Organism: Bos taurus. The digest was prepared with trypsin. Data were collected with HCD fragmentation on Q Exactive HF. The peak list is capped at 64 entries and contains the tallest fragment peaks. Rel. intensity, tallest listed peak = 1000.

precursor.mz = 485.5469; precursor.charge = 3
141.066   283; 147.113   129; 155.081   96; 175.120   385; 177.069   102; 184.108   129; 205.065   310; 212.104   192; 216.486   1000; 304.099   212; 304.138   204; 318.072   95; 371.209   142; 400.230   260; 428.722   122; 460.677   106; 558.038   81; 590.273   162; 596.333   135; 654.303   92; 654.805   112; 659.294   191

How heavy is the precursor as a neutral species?
1453.619 Da, which is the difference m/z − 1.00728 multiplied by 3.

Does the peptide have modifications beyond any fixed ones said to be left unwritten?
Yes. To be listed: oxidation on M1 and carbamidomethylation on C4.

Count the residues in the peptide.
Number of residues: 13.

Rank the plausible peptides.
1. M[+15.9949]GAC[+57.0215]YDGAGRPQR 0.99

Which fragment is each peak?
175.120 = y1, 205.065 = b2, 141.066 = b2-CH4SO, 400.230 = y3, 212.104 = b3-CH4SO, 590.273 = y10 2+, 371.209 = y7 2+, 596.333 = y5-NH3, 428.722 = y8 2+, 654.805 = y12 2+ 13C, 177.069 = a2, 654.303 = y12 2+

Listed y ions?
y1, y3, y7, y8, y10 and y12.

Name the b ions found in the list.
b2.